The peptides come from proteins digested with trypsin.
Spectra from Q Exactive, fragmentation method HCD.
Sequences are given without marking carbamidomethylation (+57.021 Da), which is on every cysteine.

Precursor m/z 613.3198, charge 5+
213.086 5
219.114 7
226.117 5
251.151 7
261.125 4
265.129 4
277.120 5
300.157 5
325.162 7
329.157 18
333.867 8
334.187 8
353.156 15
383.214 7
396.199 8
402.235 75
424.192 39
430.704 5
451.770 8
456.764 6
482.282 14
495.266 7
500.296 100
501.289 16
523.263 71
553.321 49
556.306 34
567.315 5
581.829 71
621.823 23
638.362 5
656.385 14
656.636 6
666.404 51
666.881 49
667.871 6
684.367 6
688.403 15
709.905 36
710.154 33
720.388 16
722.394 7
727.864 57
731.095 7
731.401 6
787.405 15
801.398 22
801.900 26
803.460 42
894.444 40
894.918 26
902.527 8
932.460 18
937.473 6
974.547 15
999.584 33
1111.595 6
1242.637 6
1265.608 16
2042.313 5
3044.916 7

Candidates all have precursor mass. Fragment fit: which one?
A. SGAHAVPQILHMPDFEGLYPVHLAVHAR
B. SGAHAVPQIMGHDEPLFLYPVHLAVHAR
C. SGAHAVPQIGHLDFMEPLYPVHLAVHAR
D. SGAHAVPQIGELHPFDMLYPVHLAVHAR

Answer: A
In terms of matched b and y ions, the counts are 25 for A, 18 for B, 18 for C and 17 for D.

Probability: 99%
Labelled peaks:
213.086  int(PD)
226.117  int(PQ)
251.151  int(LH)
261.125  int(YP)
277.120  int(FE)
300.157  int(EGL)
325.162  a(4)
333.867  y(9)^3
334.187  int(PVH)
353.156  b(4)
383.214  y(3)
396.199  a(5)
402.235  y(7)^2
424.192  b(5)
451.770  y(8)^2
482.282  y(4)
495.266  a(6)
500.296  y(9)^2
523.263  b(6)
553.321  y(5)
556.306  b(11)^2
581.829  y(10)^2
621.823  b(12)^2
638.362  y(11)^2
666.404  y(6)
666.881  y(12)^2
720.388  int(PQILHM)
722.394  y(13)-H2O^2
727.864  b(14)^2
731.401  y(13)^2
801.398  b(15)^2
801.900  b(15)^2 iso1
803.460  y(7)
902.527  y(8)
974.547  b(10)
999.584  y(9)
1111.595  b(11)
1242.637  b(12)